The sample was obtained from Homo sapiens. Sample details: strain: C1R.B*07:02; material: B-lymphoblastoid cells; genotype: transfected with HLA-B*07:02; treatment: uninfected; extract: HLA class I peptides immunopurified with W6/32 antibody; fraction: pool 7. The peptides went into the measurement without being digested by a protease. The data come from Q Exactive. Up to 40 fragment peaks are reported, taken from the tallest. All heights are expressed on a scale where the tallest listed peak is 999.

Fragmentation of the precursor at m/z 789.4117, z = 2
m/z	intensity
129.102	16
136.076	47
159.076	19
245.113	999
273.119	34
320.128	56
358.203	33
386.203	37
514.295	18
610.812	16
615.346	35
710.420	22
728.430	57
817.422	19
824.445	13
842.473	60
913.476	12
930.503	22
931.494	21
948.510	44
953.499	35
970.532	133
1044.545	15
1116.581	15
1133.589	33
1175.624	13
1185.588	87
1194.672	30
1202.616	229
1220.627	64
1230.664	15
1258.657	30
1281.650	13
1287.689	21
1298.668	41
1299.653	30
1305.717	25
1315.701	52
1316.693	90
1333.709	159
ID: SANLKTLNQYSIPE [0.99]
Calculated mass: 1576.8097 Da
Mass error: -0.5 ppm
From protein: Carbohydrate sulfotransferase 11 (CHST11, Q9NPF2)
Precursor neutral mass: 1576.809 Da
Order taken from the database: S1-A2, P13-E14
Assignments: 245.113 = y2 | 1202.616 = b11-H2O | 1333.709 = b12 | 970.532 = b9 | 1316.693 = b12-NH3 | 1220.627 = b11 | 842.473 = b8 | 728.430 = b7 | 1315.701 = b12-H2O | 136.076 = immonium Y | 386.203 = b4 | 953.499 = b9-NH3 | 615.346 = b6 | 273.119 = b3 | 1133.589 = b10 | 1305.717 = a12 | 710.420 = b7-H2O | 1287.689 = y11-H2O | 159.076 = b2 | 514.295 = b5 | 610.812 = b11^2